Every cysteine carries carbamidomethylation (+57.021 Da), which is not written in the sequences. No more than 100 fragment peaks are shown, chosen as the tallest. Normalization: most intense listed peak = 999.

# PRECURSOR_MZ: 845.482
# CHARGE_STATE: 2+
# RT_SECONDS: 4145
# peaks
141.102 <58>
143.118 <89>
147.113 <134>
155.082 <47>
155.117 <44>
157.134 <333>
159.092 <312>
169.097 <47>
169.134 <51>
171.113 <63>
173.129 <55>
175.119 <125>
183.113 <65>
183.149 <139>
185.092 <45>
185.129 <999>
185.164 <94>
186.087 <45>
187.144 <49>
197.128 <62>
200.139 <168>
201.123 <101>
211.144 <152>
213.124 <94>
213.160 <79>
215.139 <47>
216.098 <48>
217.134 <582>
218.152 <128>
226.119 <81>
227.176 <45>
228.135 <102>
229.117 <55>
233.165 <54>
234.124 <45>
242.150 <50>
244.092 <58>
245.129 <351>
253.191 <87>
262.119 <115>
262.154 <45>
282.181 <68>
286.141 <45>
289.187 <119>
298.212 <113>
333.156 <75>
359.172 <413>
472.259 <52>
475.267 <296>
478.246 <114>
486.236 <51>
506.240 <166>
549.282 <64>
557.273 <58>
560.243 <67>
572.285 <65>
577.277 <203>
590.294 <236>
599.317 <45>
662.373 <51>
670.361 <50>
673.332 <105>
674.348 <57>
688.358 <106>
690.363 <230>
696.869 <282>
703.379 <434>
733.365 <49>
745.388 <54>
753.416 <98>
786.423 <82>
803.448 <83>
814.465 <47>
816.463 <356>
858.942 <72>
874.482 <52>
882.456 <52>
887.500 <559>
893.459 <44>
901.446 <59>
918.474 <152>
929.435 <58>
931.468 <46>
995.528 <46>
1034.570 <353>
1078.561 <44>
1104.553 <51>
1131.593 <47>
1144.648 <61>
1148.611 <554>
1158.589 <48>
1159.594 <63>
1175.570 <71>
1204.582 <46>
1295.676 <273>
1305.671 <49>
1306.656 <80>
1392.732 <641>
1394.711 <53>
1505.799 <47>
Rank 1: IALPFNFAILDWAAK, very likely, 90%
PTMs: none; Elemental formula: C84H124N18O19; Neutral mass: 1688.949 Da; Order taken from the database: I1-A2
Peak identities: 147.113 (y1) | 157.134 (a2) | 159.092 (immonium W) | 183.149 (internal LP-CO) | 185.129 (b2) | 200.139 (y2-H2O) | 201.123 (y2-NH3) | 211.144 (internal LP) | 217.134 (internal PF-CO) | 218.152 (y2) | 227.176 (internal IL) | 229.117 (internal LD) | 234.124 (internal FN-CO) | 245.129 (internal PF) | 262.119 (internal FN) | 282.181 (internal ALP) | 289.187 (y3) | 298.212 (b3) | 333.156 (internal NFA) | 359.172 (internal PFN) | 472.259 (internal LPFN) | 475.267 (y4) | 486.236 (internal LDWA) | 506.240 (internal PFNF) | 572.285 (y5-H2O) | 577.277 (internal PFNFA) | 590.294 (y5) | 688.358 (y12-NH3(2+)) | 690.363 (internal PFNFAI) | 696.869 (y12(2+)) | 703.379 (y6) | 753.416 (y13(2+)) | 786.423 (b7-NH3) | 803.448 (b7) | 816.463 (y7) | 874.482 (b8) | 887.500 (y8) | 1034.570 (y9) | 1131.593 (y10-NH3) | 1148.611 (y10) | 1295.676 (y11) | 1392.732 (y12)

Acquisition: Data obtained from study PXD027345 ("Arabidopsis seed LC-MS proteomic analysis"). The analysed material came from Arabidopsis thaliana. Experimental condition: strain: Columbia-0; material: germinating seeds; genotype: wild type; extract: total protein, chloroform/methanol precipitation, tryptic digest. Proteolysis: trypsin. Tandem mass spectra were obtained on Q Exactive HF by means of HCD fragmentation.